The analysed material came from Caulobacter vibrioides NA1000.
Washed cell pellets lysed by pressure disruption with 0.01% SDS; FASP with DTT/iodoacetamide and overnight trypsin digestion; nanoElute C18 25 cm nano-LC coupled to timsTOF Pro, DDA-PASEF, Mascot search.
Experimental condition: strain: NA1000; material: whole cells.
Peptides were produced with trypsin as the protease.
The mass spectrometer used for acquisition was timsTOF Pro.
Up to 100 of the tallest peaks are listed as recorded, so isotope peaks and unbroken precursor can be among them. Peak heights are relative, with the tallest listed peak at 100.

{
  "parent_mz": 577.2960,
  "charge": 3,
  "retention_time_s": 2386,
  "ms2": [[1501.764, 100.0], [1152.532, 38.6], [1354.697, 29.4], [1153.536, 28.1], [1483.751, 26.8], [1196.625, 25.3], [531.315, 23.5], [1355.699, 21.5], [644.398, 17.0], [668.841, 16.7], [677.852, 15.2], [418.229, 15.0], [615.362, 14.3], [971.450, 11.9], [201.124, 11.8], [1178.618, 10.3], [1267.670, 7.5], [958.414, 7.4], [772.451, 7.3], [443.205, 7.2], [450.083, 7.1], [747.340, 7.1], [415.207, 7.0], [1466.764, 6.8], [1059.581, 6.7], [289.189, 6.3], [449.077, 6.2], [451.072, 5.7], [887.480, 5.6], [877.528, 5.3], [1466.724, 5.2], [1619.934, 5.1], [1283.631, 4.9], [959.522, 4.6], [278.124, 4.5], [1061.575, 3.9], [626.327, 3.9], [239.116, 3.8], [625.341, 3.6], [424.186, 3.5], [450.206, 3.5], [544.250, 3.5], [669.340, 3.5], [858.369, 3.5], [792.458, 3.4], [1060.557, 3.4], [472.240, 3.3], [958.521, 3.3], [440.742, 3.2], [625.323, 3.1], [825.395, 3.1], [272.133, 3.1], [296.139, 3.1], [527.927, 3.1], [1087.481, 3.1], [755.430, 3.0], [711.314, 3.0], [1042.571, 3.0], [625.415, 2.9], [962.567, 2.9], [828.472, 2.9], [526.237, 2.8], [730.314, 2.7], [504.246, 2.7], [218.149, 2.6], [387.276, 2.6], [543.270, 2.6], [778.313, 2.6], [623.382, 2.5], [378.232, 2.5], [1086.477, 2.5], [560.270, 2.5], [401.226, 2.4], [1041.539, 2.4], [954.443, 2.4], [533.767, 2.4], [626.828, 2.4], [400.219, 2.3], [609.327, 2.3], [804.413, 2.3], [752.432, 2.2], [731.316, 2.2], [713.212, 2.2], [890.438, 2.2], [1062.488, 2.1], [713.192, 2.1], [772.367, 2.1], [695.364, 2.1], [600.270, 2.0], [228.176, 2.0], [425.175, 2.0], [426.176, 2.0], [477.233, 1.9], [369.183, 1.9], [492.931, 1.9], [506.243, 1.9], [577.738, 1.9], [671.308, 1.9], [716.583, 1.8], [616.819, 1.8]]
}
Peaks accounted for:
1501.764  y14
1354.697  y13
1483.751  y14-H2O
1196.625  y11
531.315  y5
1355.699  y13 isotope
644.398  y6
668.841  y13-H2O++
677.852  y13++
418.229  y4
201.124  a2
1178.618  y11-H2O
1267.670  y12
958.414  b9
772.451  y7
443.205  internal FSAH
1059.581  y10
289.189  y3
887.480  y8
239.116  internal HT
669.340  y13-H2O++ isotope
958.521  y9
625.323  y12-H2O++
825.395  b8-H2O
1087.481  b10 isotope
755.430  y7-NH3
218.149  y2
1086.477  b10
1041.539  y10-H2O
400.219  y4-H2O
772.367  b7
425.175  internal HTAD
671.308  b6
Proposed peptide: DLFSAHTADQLIEAAK
How sure: secure, 99%
Next best: none in contention
PTMs: none | Share of listed intensity explained: 57% | Cleavages seen: 13 of 15 | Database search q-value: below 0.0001 | From protein: 2-dehydro-3-deoxygluconokinase (CCNA_01110, A0A0H3C5K3) | Position in protein: 112-127 | Precursor neutral mass: 1728.866 Da | Residues the ladder does not order: D1-L2, A15-K16